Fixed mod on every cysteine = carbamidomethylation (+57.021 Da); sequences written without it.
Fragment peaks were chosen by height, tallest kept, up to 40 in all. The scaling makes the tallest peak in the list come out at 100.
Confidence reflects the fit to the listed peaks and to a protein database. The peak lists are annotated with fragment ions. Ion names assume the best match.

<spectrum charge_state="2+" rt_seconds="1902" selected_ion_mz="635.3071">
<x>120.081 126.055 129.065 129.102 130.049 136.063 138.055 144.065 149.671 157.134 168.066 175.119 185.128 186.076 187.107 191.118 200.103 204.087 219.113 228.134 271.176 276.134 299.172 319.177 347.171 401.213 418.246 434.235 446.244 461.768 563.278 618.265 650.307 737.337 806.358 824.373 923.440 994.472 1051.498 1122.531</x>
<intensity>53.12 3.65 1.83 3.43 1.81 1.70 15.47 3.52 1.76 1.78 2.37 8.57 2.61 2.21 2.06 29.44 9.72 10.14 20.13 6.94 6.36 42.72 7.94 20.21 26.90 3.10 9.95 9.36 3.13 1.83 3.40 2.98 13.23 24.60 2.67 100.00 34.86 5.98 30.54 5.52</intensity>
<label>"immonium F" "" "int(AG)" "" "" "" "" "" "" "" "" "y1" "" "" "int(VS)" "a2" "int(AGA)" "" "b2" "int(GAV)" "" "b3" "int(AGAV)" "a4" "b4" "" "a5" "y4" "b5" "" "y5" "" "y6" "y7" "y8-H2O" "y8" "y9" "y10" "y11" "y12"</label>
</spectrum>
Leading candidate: FAGAVSSSEASTR
Match confidence: confident, 99%
Lower-ranked matches: -
Modified residues: none
Precursor mass error: -0.0 ppm
Intensity explained: 88%
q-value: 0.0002
Measured neutral mass: 1268.600 Da
Order not shown by the fragments: A10-T12

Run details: Enzymatic digestion was performed using trypsin. Data were collected with HCD fragmentation on Q Exactive HF.